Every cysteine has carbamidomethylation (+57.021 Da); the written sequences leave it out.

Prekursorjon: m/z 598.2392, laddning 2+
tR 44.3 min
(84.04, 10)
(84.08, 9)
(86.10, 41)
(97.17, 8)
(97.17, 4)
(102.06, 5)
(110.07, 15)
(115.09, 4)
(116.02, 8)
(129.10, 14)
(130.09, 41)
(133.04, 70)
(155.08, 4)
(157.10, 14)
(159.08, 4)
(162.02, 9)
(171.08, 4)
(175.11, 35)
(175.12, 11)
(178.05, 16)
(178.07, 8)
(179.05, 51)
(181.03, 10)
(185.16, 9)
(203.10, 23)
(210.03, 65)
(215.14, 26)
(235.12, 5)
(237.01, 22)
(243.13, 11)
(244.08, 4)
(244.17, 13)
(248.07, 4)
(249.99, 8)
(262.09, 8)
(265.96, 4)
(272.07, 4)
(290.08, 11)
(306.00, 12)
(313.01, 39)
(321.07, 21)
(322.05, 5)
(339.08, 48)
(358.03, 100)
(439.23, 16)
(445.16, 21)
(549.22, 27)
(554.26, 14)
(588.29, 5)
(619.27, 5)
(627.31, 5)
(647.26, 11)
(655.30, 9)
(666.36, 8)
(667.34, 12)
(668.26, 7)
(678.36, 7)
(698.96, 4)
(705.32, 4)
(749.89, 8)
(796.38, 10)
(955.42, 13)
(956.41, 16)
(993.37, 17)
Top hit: TTCFHPICC (confident)
Mods: only the fixed ones
Molecular formula: C49H74N14O15S3
Error: +1.5 ppm
Cleavages seen: 4 of 8
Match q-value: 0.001
Protein: Keratin-associated protein 4-3 (KRTAP4-3, Q9BYR4)
Position in protein: 182-190
Protein's organism: Homo sapiens
Neutral mass: 1194.464 Da
Cleavage: one end was not made by the enzyme
Residues the ladder does not order: C3-H5, P6-I7
Ion assignments: imm(L/I) = 86.10; imm(H) = 110.07; imm(C(cam)) = 133.04; a_2 = 175.11; y_1 = 179.05; b_2 = 203.10; y_2-H2O = 321.07; y_2 = 339.08; CFH internal = 445.16; y_4 = 549.22; a_5 = 619.27; b_5 = 647.26; y_7 = 993.37

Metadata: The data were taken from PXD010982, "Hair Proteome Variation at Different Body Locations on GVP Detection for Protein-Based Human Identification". The sample originates from Homo sapiens. The study examines how the hair proteome varies between body locations (head, arm, pubic) and whether this affects detection of genetically variant peptides used for protein-based human identification. Single one-inch hairs from three individuals, four replicate hairs per body location, were analysed by bottom-up proteomics, including one replicate set prepared by protein/DNA co-extraction. The sample: material: hair. The digest was prepared with trypsin. MS instrument: Q Exactive | fragmentation: HCD.